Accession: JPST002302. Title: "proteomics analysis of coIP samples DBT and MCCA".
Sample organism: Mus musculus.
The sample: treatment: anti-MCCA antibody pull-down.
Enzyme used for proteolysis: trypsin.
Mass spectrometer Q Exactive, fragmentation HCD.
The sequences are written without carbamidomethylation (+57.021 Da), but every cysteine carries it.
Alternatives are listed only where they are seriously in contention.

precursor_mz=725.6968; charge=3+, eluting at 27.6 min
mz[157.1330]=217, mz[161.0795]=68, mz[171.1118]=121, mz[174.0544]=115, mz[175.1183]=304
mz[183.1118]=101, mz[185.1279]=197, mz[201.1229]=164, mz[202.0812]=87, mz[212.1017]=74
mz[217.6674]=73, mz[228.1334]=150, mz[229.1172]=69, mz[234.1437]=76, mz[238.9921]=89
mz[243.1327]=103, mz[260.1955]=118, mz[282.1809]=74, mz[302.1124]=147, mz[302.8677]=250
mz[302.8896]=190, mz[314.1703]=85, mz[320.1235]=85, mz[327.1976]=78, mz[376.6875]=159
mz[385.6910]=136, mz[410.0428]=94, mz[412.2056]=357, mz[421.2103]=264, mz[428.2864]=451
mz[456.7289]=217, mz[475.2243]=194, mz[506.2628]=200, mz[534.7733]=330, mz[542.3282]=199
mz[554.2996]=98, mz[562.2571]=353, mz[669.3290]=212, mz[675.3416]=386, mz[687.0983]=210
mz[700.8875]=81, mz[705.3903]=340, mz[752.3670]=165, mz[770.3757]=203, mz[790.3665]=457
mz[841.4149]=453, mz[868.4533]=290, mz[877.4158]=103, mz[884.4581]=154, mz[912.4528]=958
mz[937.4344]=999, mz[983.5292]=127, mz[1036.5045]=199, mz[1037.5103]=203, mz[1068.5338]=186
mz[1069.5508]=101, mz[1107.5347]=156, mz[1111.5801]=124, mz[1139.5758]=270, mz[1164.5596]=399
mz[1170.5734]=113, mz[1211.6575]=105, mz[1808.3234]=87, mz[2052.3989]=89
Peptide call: [+26.0157]-RGTGGVDTAAVGAVFDISNADR
Probability correct: 70%
Could also be: something unlisted 30%
Precursor neutral mass: 2174.069 Da
Ions assigned:
m/z 171.11: AV internal
m/z 175.12: y(1)+
m/z 183.11: IS-H2O internal
m/z 201.12: IS internal
m/z 202.08: SN internal
m/z 228.13: AVG internal
m/z 229.12: DI internal
m/z 376.69: b(8)-H2O++
m/z 385.69: b(8)++
m/z 412.21: b(9)-H2O++
m/z 421.21: b(9)++
m/z 456.73: b(10)++
m/z 475.22: y(4)+
m/z 506.26: b(11)++
m/z 534.77: b(12)++
m/z 554.30: b(6)+
m/z 562.26: y(5)+
m/z 669.33: b(7)+
m/z 675.34: y(6)+
m/z 752.37: b(8)-H2O+
m/z 770.38: b(8)+
m/z 790.37: y(7)+
m/z 841.41: b(9)+
m/z 884.46: a(10)+
m/z 912.45: b(10)+
m/z 937.43: y(8)+
m/z 1036.50: y(9)+
m/z 1037.51: y(9)+ iso1
m/z 1068.53: b(12)+
m/z 1107.53: y(10)+
m/z 1111.58: a(13)+
m/z 1139.58: b(13)+
m/z 1164.56: y(11)+